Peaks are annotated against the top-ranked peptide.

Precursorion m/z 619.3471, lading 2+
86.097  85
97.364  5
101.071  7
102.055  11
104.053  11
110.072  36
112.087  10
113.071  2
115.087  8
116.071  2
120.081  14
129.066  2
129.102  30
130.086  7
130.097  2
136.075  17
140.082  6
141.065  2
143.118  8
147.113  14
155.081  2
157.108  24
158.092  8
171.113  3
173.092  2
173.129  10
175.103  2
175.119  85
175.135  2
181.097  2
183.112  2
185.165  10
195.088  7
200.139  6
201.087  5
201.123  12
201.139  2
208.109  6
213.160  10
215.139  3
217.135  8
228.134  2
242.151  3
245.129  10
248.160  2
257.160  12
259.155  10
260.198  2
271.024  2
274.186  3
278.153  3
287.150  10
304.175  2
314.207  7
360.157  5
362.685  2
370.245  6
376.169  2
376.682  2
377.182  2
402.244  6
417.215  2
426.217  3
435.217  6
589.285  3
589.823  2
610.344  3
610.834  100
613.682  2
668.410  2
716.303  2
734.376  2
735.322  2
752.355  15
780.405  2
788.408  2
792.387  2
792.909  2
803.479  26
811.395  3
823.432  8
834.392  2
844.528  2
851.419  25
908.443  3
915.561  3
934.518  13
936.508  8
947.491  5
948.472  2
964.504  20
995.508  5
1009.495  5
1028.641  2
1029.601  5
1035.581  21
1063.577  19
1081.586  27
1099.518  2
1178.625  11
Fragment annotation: y1+ +R 175.119; y2+ +V 274.186; y7+ 803.479; y7++ 402.244; y8+ +M 934.518; y9+ +F 1081.586; b2+ +RF 304.175; b3+ +M 435.217; b5+ +PG 589.285; b6+ +Y 752.355; b6++ 376.682; b7+ +V 851.419; b7++ 426.217; b8+ +L 964.504; b9+ +V 1063.577; y1-H2O+ 157.108; y1-NH3+ 158.092; y2-NH3+ 257.160; y3-NH3+ 370.245; b2-NH3+ 287.150; b6-NH3+ 735.322; b7-NH3+ 834.392; b8-NH3+ 947.491; a7+ 823.432; a8+ 936.508; a9+ 1035.581; precursor-H2O++ 610.344; precursor-NH3++ 610.834; int. PG 155.081; int. VL-CO 185.165; int. VL 213.160; int. FMP 376.169; int. PGYV 417.215; immonium L/I 86.097; immonium M 104.053; immonium R-NH3 112.087; immonium F 120.081; immonium Y 136.075
Candidates:
1. RFMPGYVLVR 0.99
Formula: C58H92N16O12S
Precursor mass error: -0.4 ppm
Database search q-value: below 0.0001
Order not fixed by the main ion series: P4-G5

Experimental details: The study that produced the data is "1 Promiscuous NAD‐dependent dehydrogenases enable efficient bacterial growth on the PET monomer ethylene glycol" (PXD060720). The sample was sourced from Paracoccus denitrificans SD1. Sample details: material: cells. The sample was digested using trypsin. Recorded with HCD fragmentation (instrument: Orbitrap Exploris 480).